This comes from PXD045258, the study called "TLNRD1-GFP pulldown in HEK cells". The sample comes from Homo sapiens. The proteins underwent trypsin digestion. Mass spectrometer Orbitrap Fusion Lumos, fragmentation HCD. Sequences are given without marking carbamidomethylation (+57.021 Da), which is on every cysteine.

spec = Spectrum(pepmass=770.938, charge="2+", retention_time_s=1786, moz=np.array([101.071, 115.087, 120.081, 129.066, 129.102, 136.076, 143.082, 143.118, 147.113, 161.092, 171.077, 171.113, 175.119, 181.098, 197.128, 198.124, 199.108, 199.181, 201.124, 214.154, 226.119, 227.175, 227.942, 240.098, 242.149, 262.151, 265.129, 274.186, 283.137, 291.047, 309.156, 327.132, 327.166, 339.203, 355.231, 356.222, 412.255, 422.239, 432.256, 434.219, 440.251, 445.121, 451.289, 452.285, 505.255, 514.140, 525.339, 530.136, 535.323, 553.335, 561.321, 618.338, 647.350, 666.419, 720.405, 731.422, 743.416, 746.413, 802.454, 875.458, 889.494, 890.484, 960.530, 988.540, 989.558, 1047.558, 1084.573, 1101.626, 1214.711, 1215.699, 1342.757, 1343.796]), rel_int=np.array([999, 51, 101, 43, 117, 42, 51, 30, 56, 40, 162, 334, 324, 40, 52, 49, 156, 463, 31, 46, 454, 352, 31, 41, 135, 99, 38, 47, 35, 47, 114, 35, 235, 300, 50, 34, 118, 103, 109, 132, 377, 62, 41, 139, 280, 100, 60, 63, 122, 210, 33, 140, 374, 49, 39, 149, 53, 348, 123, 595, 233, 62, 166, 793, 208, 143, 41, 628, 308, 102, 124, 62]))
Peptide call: TPQLLLEVSQGLSR
Match probability: 99%
Modified residues: none
Monoisotopic mass: 1539.8621 Da
Share of listed intensity explained: 72%
Protein match: Talin rod domain-containing protein 1 (TLNRD1, Q9H1K6)
Neutral mass: 1539.861 Da
Order not fixed by the main ion series: T1-P2, S9-Q10, G11-L12
Peak assignments: y1+ 175.119 | y2+ 262.151 | y4+ 432.256 | y6+ 647.350 | y7+ 746.413 | y8+ 875.458 | y9+ 988.540 | y10+ 1101.626 | y11+ 1214.711 | y12+ 1342.757 | b2+ 199.108 | b3+ 327.166 | b4+ 440.251 | b5+ 553.335 | b6+ 666.419 | b2-H2O+ 181.098 | b3-H2O+ 309.156 | b4-H2O+ 422.239 | b5-H2O+ 535.323 | a2+ 171.113 | a4+ 412.255 | a5+ 525.339 | internal PQ-CO 198.124 | internal LL-CO 199.181 | internal LS 201.124 | internal QL-CO 214.154 | internal PQ 226.119 | internal LL 227.175 | internal QL 242.149 | internal PQL 339.203 | internal QLL 355.231 | internal PQLL 452.285 | Q immonium 101.071